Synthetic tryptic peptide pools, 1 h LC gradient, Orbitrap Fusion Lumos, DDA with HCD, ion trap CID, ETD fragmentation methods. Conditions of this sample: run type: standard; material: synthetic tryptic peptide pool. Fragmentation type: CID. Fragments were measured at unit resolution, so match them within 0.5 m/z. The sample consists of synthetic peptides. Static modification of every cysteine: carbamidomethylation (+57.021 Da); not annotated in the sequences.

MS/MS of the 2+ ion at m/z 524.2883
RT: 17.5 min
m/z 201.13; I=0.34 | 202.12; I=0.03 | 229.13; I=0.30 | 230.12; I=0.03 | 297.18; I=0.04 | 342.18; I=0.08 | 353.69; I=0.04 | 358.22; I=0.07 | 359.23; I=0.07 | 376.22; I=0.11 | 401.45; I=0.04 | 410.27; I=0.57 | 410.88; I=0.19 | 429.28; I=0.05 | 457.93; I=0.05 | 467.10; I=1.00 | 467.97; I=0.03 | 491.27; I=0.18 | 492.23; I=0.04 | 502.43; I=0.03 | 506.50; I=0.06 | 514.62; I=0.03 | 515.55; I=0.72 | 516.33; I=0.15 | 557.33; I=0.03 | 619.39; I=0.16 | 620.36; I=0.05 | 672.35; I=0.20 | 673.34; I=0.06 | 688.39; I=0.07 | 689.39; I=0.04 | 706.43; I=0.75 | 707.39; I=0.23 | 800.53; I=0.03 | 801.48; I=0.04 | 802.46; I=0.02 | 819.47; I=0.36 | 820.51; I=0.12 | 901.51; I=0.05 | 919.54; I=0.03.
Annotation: 201.13 = a2; 229.13 = b2; 342.18 = b3; 353.69 = y6++; 358.22 = y3-H2O; 376.22 = y3; 410.27 = y7++; 429.28 = b4; 467.10 = y8++; 491.27 = y4; 492.23 = y4 isotope; 515.55 = parent-H2O++; 557.33 = b5; 619.39 = y5; 620.36 = y5 isotope; 672.35 = b6; 673.34 = b6 isotope; 688.39 = y6-H2O; 706.43 = y6; 707.39 = y6 isotope; 800.53 = b7; 801.48 = y7-H2O; 819.47 = y7; 820.51 = y7 isotope; 901.51 = b8
Sequences that fit:
1) DLLSKDQTK: very high
Modifications: none | Theoretical neutral mass: 1046.5608 Da | Intensity explained: 87% | Bond coverage: 8 of 8 | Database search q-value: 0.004 | Observed mass: 1046.562 Da | Stretches of unproven order: none